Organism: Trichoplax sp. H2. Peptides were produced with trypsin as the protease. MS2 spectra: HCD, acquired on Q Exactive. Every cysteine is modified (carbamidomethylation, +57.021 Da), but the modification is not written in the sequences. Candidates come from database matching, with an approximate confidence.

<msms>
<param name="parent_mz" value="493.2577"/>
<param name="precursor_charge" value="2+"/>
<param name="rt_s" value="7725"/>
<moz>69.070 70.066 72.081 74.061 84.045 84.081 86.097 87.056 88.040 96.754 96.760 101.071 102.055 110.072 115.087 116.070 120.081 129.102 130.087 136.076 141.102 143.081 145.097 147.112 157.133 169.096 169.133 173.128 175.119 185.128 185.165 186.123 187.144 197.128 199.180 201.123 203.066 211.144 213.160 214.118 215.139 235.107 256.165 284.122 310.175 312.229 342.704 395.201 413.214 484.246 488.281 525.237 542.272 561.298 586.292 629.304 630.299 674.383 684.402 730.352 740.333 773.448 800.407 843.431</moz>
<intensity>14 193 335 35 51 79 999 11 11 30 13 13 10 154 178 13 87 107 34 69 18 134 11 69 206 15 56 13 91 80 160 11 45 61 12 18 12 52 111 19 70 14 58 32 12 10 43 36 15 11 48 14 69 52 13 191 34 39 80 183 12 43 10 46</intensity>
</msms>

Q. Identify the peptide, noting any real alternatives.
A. AALTSFGYR
Confidence: secure

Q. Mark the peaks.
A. imm(T) (74.06) | imm(L/I) (86.10) | a2 (115.09) | imm(F) (120.08) | imm(Y) (136.08) | b2 (143.08) | int. AL-CO (157.13) | y1 (175.12) | int. AL (185.13) | int. LT-CO (187.14) | int. LT-H2O (197.13) | int. LT (215.14) | int. SF (235.11) | b3 (256.17) | y3 (395.20) | y7-H2O^2 (413.21) | y4 (542.27) | y5 (629.30) | y6 (730.35) | y7 (843.43)

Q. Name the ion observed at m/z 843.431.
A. m/z 843.431 is assigned as y7, that is, the last 7 residues (LTSFGYR), charge 1+.

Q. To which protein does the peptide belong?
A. EF-hand domain-containing protein (TRIADDRAFT_30001, B3S6T4, Trichoplax adhaerens), residues 108 to 116.

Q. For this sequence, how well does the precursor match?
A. Taking 493.2587 as the calculated m/z, the error equals -2.1 ppm.